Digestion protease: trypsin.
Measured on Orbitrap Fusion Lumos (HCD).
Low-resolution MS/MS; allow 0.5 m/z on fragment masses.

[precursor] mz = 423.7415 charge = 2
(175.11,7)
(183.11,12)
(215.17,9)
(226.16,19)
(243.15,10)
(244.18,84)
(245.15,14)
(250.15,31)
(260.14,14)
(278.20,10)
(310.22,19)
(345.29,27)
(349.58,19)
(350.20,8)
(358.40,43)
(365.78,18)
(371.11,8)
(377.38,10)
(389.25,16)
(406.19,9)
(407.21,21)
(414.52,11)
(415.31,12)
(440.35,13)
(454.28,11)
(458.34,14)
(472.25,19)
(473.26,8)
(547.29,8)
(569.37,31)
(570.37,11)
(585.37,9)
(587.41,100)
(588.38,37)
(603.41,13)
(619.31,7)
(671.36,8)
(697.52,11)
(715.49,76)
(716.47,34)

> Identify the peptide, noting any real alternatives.
MKELTPK, probability 99%

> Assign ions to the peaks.
226.16 -> y2-H2O+, 243.15 -> b2-NH3+, 244.18 -> y2+, 260.14 -> b2+, 345.29 -> y3+, 358.40 -> y6++, 389.25 -> b3+, 440.35 -> y4-H2O+, 458.34 -> y4+, 585.37 -> b5-H2O+, 587.41 -> y5+, 588.38 -> y5+ isotope, 603.41 -> b5+, 697.52 -> y6-H2O+, 715.49 -> y6+, 716.47 -> y6+ isotope

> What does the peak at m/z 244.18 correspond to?
m/z 244.18 represents y2+, namely the last 2 residues (PK), charge 1+.

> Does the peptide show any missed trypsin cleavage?
1, after K2.

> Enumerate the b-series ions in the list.
b2, b3 and b5.

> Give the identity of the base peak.
Assignment for m/z 587.41: y5+, i.e. the last 5 residues (ELTPK), charge 1+.